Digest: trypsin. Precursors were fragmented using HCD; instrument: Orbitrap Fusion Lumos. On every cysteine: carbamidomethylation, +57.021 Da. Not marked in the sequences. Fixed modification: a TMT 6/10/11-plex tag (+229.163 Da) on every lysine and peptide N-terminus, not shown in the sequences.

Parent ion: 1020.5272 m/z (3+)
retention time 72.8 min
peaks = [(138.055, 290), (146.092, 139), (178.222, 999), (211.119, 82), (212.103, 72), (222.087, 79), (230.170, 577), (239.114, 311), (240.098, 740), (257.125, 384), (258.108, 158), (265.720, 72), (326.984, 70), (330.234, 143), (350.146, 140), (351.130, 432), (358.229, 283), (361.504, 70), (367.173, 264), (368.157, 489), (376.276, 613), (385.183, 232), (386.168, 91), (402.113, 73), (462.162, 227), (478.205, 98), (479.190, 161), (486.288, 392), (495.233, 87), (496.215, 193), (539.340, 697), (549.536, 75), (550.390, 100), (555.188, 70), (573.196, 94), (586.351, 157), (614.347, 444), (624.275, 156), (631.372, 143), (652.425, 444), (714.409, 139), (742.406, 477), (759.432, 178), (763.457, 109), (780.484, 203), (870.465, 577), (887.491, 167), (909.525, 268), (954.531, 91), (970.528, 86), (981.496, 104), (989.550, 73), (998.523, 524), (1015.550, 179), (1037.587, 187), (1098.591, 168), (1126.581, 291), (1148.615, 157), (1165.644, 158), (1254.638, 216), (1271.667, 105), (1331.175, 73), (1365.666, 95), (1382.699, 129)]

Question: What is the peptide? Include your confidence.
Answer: QQQQQQQQQQQQQQQEQLYK
Chance of being right: 0.99

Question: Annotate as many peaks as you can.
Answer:
- 230.170: cleaved tag
- 240.098: int QE-H2O
- 257.125: int QQ
- 258.108: int QE
- 330.234: a1
- 358.229: b1
- 368.157: int QQE-H2O
- 376.276: y1
- 385.183: int QQQ
- 386.168: int QQE
- 486.288: b2
- 539.340: y2
- 586.351: a3
- 614.347: b3
- 652.425: y3
- 714.409: a4
- 742.406: b4
- 763.457: y4-NH3
- 780.484: y4
- 870.465: b5
- 909.525: y5
- 970.528: a6
- 981.496: b6-NH3
- 998.523: b6
- 1037.587: y6
- 1098.591: a7
- 1126.581: b7
- 1148.615: y7-NH3
- 1165.644: y7
- 1254.638: b8
- 1365.666: b9-NH3
- 1382.699: b9

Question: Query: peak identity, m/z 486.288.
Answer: The peak at m/z 486.288 is the ion b2, which here means the first 2 residues (QQ), charge 1+.